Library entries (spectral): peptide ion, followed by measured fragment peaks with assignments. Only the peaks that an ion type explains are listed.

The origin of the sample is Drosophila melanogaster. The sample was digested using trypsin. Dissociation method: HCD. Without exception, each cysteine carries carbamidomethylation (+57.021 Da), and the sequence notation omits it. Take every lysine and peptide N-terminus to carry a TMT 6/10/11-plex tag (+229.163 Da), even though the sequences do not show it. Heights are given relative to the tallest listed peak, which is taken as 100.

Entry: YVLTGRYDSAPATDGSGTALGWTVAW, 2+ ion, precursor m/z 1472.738
143.118	10	int(LG-CO)
159.092	70	imm. W
169.098	11	int(AP)
171.113	13	int(LG)
173.129	18	int(TV-CO)
201.124	18	int(TV)
205.098	40	y1
230.170	73	cleaved tag
244.108	15	int(GW)
272.161	10	int(LTG)
276.135	28	y2
327.146	19	int(GWT-H2O)
345.157	21	int(GWT)
365.239	30	a1
385.173	17	int(PATD)
393.234	75	b1
464.308	13	a2
492.303	57	b2
605.387	33	b3
706.436	26	b4
870.446	72	b14 2+
870.947	100	b14 2+ 13C
902.534	12	b6-NH3
919.558	15	b6
942.473	13	b16 2+
970.987	12	b17 2+
971.485	26	b17 2+ 13C
1012.503	23	b18-H2O 2+
1013.004	44	b18-NH3 2+
1021.511	36	b18 2+
1043.532	29	y10-H2O
1048.523	29	b19-NH3 2+
1057.027	31	b19 2+
1057.527	54	b19 2+ 13C
1113.567	13	b20 2+
1114.071	29	b20 2+ 13C
1142.082	21	b21 2+
1180.625	21	b8-NH3
1197.651	71	b8
1276.633	11	y25 2+
1284.682	16	b9
1327.725	32	a10
1338.697	21	b10-NH3
1355.716	30	b10
1739.874	26	b14
1740.883	45	b14 13C
Probability correct: 0.99